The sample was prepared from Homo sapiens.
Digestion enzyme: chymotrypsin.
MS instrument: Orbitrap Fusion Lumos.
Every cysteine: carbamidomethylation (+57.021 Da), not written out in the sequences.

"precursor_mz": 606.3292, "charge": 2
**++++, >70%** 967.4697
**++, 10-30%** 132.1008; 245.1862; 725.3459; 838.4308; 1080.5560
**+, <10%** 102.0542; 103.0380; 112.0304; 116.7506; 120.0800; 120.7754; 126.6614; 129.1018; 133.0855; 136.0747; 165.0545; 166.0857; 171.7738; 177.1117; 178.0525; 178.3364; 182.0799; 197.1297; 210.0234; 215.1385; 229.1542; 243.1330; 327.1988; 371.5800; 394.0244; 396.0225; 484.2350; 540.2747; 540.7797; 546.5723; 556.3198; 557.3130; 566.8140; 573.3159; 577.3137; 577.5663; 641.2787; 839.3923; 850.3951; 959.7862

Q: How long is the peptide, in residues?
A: It has 11 residues.

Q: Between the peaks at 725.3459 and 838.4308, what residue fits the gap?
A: Measured gap 113.0849 versus residue mass 113.0841: a match to leucine or isoleucine (L/I).

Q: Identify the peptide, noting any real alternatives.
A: {"KPTPEGDLEIL": "very high"}

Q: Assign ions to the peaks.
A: {"imm. E": 102.05, "y1": 132.10, "int. LE-CO": 215.14, "int. LE": 243.13, "y2": 245.19, "b3": 327.20, "b9++": 484.24, "b10++": 540.78, "int. PEGDLE": 641.28, "b7": 725.35, "b8": 838.43, "b9": 967.47, "b10": 1080.56}

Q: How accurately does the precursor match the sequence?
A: theoretical_mz=606.3295; error=-0.6 ppm.

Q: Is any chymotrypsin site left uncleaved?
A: Cleavage was missed after L8, for a total of 1.

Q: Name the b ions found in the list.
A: b3, b7, b8, b9 and b10.